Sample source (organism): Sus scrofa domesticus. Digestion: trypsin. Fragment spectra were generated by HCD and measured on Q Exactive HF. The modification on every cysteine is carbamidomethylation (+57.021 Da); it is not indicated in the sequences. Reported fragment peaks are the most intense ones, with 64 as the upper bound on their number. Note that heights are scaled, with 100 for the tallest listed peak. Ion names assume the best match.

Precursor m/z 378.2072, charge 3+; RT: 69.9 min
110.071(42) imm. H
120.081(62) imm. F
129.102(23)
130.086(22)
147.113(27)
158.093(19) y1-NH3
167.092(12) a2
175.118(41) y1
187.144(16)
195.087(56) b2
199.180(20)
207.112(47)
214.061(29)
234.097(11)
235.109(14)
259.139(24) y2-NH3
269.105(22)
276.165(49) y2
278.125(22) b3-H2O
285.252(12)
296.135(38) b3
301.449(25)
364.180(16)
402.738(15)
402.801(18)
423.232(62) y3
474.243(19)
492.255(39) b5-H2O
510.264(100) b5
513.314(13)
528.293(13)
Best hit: GHTLTLSFTR
Est. probability: 0.99
Other possibilities: -
Molecular formula: C50H81N15O15
Theoretical neutral mass: 1131.6037 Da
Error: -3.4 ppm
Explained intensity: 61%
Bonds covered: 6 of 9
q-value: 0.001